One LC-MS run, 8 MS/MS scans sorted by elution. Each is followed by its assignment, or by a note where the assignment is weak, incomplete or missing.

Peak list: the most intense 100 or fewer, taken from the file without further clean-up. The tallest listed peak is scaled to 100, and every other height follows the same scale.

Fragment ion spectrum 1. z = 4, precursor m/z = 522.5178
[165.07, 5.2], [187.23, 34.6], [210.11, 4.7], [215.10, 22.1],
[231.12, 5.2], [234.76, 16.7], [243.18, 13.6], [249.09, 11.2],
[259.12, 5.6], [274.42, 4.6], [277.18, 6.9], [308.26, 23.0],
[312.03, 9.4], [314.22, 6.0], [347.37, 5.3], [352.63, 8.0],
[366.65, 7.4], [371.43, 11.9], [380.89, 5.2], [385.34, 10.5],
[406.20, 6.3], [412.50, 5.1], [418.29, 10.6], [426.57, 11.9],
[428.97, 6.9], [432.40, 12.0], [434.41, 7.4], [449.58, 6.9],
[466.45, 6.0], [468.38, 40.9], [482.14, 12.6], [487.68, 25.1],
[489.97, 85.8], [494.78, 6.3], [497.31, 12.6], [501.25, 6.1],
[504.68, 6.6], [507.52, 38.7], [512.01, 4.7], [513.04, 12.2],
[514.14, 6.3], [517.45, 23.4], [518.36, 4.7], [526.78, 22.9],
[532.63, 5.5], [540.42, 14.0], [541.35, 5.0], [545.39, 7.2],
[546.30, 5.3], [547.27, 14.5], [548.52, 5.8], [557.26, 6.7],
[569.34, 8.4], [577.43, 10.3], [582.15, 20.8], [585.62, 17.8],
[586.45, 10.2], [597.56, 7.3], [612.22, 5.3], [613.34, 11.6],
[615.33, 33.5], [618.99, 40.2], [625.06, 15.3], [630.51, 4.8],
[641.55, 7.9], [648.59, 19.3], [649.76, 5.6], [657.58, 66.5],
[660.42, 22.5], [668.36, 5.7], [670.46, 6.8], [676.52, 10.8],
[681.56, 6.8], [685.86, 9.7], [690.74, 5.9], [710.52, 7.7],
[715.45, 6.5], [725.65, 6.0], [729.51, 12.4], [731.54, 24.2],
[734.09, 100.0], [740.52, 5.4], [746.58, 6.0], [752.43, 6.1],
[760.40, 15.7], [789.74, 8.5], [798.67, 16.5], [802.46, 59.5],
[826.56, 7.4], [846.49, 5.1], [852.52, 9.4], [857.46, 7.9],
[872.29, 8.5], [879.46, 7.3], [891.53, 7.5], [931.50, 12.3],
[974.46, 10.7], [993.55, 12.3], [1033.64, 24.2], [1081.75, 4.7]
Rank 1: TLEFEPAQHPALHPGQSAR with an M+1 precursor (almost certain, 99%)
Interpreted peaks: 187.23 a2, 215.10 b2, 308.26 y6^2, 489.97 y14^3, 501.25 y5-NH3, 517.45 y10^2, 585.62 b16^3 or y11^2, 615.33 y6, 676.52 y13-H2O^2, 734.09 y14^2, 752.43 y7, 760.40 a7, 798.67 y15^2, 872.29 y16^2, 1033.64 y10

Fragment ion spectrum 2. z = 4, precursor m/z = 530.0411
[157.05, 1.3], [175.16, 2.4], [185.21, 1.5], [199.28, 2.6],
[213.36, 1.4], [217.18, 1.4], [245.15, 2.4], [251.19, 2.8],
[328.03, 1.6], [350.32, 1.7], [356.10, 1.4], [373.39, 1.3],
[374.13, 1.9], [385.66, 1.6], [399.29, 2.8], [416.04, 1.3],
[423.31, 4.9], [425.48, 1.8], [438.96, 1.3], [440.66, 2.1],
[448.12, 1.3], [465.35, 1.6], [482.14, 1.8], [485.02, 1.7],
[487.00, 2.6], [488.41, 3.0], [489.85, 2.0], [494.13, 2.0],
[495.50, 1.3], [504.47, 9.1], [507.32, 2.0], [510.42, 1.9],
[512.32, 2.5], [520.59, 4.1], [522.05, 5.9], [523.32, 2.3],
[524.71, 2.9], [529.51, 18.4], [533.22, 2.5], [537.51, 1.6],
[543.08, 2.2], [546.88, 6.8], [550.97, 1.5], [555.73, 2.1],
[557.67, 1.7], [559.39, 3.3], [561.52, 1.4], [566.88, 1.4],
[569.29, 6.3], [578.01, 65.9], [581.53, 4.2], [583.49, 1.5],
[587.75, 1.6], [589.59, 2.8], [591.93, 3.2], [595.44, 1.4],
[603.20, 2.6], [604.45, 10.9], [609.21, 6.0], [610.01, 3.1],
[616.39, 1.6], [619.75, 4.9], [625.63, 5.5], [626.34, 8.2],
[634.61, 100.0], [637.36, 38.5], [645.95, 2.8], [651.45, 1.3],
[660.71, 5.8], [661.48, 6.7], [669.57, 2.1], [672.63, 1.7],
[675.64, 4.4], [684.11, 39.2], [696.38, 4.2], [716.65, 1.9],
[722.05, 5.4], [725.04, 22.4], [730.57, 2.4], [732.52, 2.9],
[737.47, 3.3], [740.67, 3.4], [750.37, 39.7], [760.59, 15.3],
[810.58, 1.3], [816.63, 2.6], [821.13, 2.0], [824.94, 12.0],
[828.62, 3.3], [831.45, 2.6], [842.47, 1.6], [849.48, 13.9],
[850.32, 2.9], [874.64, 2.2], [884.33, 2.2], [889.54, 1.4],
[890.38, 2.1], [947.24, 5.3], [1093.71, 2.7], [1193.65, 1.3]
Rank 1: HLVDGDIVIFNRQPSLHR with an M+1 precursor (almost certain, 99%)
Interpreted peaks: 175.16 y1, 251.19 b2, 504.47 y8^2, 512.32 y4, 578.01 y9^2, 634.61 y10^2, 637.36 b6, 684.11 y11^2, 737.47 y6, 740.67 y12^2, 750.37 b7, 831.45 b8-H2O, 849.48 b8, 850.32 b8 iso1

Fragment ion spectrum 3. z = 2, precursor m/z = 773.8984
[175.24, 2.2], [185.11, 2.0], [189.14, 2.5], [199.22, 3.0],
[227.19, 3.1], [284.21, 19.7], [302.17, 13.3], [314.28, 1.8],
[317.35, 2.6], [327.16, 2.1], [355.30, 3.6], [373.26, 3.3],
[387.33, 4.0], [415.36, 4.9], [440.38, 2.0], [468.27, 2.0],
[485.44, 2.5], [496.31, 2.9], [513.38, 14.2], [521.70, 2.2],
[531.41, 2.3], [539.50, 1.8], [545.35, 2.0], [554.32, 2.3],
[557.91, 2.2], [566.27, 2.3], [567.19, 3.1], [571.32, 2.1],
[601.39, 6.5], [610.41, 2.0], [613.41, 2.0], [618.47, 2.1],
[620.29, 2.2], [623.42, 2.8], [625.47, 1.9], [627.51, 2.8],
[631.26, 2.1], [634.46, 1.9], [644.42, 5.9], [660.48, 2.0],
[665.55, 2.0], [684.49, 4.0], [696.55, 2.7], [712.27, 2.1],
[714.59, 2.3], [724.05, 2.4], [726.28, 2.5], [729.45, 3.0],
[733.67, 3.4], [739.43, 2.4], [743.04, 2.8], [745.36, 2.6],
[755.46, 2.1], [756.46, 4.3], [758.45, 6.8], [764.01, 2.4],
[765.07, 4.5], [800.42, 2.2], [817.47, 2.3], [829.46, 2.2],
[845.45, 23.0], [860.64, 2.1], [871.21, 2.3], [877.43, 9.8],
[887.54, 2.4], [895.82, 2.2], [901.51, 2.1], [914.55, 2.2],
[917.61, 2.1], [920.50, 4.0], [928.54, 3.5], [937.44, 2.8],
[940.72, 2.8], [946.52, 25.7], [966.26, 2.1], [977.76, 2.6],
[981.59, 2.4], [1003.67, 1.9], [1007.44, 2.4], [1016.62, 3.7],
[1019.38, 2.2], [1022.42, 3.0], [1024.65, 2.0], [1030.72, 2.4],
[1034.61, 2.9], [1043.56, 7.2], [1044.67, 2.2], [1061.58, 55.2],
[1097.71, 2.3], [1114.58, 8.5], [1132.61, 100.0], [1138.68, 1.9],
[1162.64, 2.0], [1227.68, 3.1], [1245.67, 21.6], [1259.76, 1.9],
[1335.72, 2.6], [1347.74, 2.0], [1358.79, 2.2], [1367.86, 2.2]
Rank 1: TSLIAN(deam)TSNMPVAAR (almost certain, 99%)
Interpreted peaks: 175.24 y1, 189.14 b2, 284.21 b3-H2O, 302.17 b3, 317.35 y3, 387.33 a4, 415.36 b4, 496.31 y5-NH3, 513.38 y5, 601.39 b6, 623.42 y12^2, 644.42 y6, 684.49 b7-H2O, 758.45 y7, 845.45 y8, 928.54 y9-H2O, 946.52 y9, 1016.62 b10-H2O, 1034.61 b10, 1043.56 y10-H2O, 1044.67 y10-H2O iso1, 1061.58 y10, 1114.58 b11-NH3 or y11-H2O, 1132.61 y11, 1227.68 y12-H2O, 1245.67 y12, 1358.79 y13

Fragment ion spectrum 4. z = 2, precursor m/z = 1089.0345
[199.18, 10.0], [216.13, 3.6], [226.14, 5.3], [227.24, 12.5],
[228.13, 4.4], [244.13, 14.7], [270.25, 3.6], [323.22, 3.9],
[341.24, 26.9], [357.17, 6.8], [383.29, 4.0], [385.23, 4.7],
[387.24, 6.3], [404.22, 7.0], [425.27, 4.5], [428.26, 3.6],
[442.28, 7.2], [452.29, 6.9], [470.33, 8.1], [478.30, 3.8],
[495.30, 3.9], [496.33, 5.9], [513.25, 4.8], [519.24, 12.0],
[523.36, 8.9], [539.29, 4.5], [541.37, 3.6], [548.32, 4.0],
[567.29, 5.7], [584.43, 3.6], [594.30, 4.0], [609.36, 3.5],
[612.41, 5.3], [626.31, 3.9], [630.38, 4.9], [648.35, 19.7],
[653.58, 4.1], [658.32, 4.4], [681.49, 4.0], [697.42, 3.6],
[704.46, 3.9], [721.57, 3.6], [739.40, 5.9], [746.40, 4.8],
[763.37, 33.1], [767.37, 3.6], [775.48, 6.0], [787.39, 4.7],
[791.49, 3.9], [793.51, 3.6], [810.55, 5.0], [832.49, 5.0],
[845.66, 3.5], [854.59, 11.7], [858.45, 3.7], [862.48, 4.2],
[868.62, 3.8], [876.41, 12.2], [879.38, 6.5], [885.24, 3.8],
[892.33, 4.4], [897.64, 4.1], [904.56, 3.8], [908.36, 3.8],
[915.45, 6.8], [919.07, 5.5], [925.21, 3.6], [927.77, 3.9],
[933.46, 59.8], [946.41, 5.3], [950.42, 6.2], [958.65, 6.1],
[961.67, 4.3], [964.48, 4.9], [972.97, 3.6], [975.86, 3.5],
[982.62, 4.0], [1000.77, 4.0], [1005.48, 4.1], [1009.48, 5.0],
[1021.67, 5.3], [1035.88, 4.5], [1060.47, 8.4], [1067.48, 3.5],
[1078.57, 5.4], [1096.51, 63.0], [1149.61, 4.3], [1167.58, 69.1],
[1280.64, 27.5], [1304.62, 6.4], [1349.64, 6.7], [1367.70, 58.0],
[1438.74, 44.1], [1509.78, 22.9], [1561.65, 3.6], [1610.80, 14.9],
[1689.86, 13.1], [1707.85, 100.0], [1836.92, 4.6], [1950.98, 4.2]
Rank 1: ILNEPTAAALAYGLDDESE(cam)K (less likely, 10%); alternatively ILNEPTAAALAYGLDD(cam)ESEK (less likely, 10%); alternatively ILNEPTAAALAYGLD(cam)DESEK (less likely, 10%); alternatively ILNEPTAAALAYGLDDE(cam)SEK (less likely, 10%); alternatively something unlisted (about even, 60%)
These differ only in where the modification sits.
Interpreted peaks, taking the likeliest candidate: 199.18 a2, 227.24 b2, 323.22 b3-H2O, 341.24 b3, 442.28 a4, 452.29 b4-H2O, 470.33 b4, 539.29 a5, 567.29 b5, 721.57 b7-H2O, 739.40 b7, 793.51 b8-NH3, 810.55 b8, 854.59 y16^2, 892.33 y7, 919.07 y17^2, 1349.64 y12-H2O, 1367.70 y12, 1438.74 y13, 1509.78 y14, 1610.80 y15, 1689.86 y16-H2O, 1707.85 y16, 1836.92 y17, 1950.98 y18

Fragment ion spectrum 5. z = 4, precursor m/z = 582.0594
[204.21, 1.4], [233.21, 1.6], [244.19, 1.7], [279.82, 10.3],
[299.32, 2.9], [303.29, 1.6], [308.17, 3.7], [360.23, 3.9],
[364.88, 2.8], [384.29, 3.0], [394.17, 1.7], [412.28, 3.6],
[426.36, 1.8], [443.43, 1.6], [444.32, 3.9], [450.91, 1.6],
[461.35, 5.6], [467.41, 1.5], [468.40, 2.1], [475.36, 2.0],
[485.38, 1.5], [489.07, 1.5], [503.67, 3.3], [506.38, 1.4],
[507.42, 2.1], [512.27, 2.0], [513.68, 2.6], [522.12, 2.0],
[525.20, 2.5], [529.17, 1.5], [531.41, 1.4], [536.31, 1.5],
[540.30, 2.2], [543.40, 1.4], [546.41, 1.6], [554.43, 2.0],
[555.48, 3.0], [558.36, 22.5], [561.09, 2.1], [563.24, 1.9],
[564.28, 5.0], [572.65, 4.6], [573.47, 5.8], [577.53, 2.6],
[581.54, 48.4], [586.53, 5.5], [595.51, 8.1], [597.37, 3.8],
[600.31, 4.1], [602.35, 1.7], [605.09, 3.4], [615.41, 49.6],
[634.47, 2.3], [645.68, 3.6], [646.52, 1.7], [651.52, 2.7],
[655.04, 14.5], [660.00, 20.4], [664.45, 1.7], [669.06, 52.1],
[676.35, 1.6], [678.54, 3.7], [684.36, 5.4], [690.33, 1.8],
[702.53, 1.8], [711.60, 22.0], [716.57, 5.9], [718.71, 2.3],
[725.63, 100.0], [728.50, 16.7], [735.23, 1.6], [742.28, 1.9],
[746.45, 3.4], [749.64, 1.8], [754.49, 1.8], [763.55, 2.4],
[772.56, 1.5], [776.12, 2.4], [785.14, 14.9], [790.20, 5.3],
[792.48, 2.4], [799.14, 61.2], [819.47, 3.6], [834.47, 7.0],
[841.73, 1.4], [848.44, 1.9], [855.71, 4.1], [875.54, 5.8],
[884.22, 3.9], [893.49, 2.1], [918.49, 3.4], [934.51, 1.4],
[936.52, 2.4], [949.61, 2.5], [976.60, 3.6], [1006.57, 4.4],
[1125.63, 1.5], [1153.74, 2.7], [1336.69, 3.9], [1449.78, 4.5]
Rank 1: AGLSDPHRPNGSFLFLGPTGVGK with an M+1 precursor (almost certain, 98%)
Interpreted peaks: 279.82 y6^2, 360.23 y4, 364.88 y8^2, 461.35 y5, 540.30 y6-H2O, 558.36 y6, 595.51 b12^2, 597.37 y7-H2O, 615.41 y7, 660.00 b13-H2O^2, 669.06 b13^2, 711.60 y8-NH3, 725.63 b14^2, 728.50 y8, 799.14 b15^2, 834.47 b8, 855.71 b16^2, 875.54 y9, 1336.69 b13, 1449.78 b14

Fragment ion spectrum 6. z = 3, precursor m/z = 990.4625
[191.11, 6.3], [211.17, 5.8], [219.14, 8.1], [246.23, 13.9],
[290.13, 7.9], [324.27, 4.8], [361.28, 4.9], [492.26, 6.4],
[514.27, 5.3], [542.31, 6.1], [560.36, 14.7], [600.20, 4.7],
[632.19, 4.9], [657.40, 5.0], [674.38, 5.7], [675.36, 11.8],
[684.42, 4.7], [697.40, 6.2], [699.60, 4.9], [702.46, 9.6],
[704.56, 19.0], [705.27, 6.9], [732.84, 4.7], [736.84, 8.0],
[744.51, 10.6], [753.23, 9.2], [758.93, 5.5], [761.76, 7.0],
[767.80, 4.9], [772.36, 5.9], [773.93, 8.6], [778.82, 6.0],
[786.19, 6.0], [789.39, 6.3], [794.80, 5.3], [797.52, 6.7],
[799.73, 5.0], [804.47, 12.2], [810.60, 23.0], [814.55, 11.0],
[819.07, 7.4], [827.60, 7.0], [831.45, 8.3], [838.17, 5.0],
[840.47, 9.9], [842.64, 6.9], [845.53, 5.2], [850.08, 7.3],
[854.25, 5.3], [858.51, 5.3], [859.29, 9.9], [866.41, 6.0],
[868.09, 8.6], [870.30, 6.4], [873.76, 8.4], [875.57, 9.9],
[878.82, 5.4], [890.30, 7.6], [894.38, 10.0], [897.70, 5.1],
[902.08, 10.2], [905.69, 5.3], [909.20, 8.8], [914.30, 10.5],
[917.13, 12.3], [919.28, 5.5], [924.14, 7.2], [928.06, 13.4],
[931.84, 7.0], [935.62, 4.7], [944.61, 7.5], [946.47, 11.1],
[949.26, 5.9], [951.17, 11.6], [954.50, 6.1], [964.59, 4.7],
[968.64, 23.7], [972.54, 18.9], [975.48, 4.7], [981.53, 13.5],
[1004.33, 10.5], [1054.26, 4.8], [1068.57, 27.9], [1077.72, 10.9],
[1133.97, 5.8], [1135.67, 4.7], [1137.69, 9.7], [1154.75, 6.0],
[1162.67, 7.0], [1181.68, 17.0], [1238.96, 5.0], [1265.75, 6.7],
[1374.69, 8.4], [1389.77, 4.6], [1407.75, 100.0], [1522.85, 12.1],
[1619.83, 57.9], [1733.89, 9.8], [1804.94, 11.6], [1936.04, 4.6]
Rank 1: SMASDPIIFAMANPDPEITYEDAKDAR with an M+1 precursor (almost certain, 99%)
Interpreted peaks: 191.11 a2, 219.14 b2, 246.23 y2, 290.13 b3, 361.28 y3, 492.26 b5, 542.31 y5-H2O, 560.36 y5, 657.40 y6-H2O, 674.38 a7, 675.36 y6, 684.42 b7-H2O, 702.46 b7, 704.56 y12^2, 797.52 b8-H2O, 804.47 y7, 810.60 y14^2, 944.61 b9-H2O, 951.17 b18^2, 968.64 y17^2, 1004.33 y18^2, 1068.57 y9, 1077.72 y19^2, 1181.68 y10, 1389.77 y12-H2O, 1407.75 y12, 1522.85 y13, 1619.83 y14, 1733.89 y15, 1804.94 y16, 1936.04 y17

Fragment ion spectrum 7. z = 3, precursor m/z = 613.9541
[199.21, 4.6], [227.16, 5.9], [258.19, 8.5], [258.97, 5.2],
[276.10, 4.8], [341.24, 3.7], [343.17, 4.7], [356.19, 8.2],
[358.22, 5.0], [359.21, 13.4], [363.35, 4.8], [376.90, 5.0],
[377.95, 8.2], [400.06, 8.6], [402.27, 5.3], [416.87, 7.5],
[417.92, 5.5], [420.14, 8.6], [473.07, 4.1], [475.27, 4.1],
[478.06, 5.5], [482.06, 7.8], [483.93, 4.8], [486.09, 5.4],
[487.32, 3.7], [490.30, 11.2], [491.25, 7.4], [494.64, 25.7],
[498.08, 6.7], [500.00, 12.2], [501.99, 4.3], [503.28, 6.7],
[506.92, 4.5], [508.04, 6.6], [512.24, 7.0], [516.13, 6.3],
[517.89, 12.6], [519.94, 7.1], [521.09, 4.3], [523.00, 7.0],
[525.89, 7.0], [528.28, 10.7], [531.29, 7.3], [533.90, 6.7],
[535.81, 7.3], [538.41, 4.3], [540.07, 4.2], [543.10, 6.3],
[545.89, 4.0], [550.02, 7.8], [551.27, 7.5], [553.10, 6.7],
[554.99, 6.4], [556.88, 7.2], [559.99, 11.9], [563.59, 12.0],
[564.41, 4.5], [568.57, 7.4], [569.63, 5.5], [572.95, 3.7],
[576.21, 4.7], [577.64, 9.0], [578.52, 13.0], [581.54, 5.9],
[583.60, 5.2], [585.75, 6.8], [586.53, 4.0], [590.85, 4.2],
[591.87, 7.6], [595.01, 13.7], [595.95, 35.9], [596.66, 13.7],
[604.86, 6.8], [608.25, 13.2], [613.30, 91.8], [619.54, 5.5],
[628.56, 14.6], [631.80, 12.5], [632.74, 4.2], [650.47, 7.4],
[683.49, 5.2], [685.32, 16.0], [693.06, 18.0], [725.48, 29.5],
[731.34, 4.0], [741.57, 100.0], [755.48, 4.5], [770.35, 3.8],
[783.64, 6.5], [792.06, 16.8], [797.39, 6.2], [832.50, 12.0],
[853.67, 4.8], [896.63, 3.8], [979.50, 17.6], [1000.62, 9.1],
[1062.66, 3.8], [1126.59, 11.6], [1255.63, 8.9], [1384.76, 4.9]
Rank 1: SGLTPEEFFFH(cam)AMGGR (highly likely, 90%)
Interpreted peaks: 258.19 b3, 341.24 b4-H2O, 359.21 b4, 402.27 y4-H2O, 420.14 y4, 490.30 y8^2, 494.64 y12^3, 528.28 y13^3, 578.52 b10^2, 608.25 prec-H2O^3, 628.56 y10^2, 685.32 y6, 693.06 y11^2, 741.57 y12^2, 792.06 y13^2, 832.50 y7, 979.50 y8, 1126.59 y9, 1255.63 y10, 1384.76 y11

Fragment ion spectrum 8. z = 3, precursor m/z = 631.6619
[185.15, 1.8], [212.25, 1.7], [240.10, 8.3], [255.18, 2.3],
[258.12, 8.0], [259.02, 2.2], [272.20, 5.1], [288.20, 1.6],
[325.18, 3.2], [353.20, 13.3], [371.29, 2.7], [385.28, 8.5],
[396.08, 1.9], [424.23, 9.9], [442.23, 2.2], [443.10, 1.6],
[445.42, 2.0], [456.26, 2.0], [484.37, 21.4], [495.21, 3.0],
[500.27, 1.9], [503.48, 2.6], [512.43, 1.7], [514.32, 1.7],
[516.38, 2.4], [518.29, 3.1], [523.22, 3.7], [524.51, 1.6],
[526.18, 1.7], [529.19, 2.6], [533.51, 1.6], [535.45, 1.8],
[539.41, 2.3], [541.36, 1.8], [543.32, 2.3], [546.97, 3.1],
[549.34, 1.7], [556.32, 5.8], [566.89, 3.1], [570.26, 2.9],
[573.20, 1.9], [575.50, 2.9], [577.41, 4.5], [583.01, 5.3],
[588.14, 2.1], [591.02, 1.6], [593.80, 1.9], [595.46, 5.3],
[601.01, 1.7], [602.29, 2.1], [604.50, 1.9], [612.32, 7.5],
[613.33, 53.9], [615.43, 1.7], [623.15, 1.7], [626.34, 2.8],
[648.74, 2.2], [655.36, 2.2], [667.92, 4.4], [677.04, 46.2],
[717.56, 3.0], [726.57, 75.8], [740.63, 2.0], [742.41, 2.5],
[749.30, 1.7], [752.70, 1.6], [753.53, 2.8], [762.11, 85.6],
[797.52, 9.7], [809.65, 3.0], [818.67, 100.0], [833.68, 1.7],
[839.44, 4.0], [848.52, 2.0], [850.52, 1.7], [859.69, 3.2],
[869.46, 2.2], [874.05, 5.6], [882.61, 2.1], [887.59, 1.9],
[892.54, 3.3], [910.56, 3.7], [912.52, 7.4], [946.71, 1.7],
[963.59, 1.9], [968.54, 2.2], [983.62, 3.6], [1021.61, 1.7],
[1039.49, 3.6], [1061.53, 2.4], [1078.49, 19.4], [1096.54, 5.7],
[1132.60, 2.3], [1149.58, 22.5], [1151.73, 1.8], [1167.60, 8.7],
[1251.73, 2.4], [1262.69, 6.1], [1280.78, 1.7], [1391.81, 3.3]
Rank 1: EQLAVEAFADALEVIPR and a sodium ion in place of a proton (+21.982 Da), position not fixed by the fragments (highly likely, 90%)
Interpreted peaks: 240.10 b2-H2O, 255.18 y2-NH3, 258.12 b2, 272.20 y2, 353.20 b3-H2O, 371.29 b3, 385.28 y3, 424.23 b4-H2O, 442.23 b4, 484.37 y4, 595.46 y5-H2O, 613.33 y5, 677.04 y12^2, 726.57 y6 or y13^2, 762.11 y14^2, 797.52 y7, 818.67 y15^2, 882.61 y16^2, 910.56 b8, 912.52 y8, 983.62 y9, 1078.49 b10-H2O, 1096.54 b10, 1149.58 b11-H2O, 1167.60 b11

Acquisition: Cell pellet bead-beaten in RIPA buffer; proteins separated on 3-8% Tris-acetate gel, silver-stained, sliced by size range, reduced, alkylated, trypsin-digested in gel; nanoLC-MS/MS on Orbitrap Fusion Lumos. Sample details: run type: fraction series; organism: Candidatus Nanohaloarchaeum antarcticus with Halorubrum lacusprofundi (enrichment co-culture); material: cells (whole cell protein extract); extract: SDS-PAGE gel slice, in-gel trypsin digest; fraction: gel slice 95-175 kDa. The sample was digested using trypsin. The experiment used Orbitrap Fusion Lumos as its mass spectrometer. Fragment masses are of low resolution, good to about 0.5 m/z.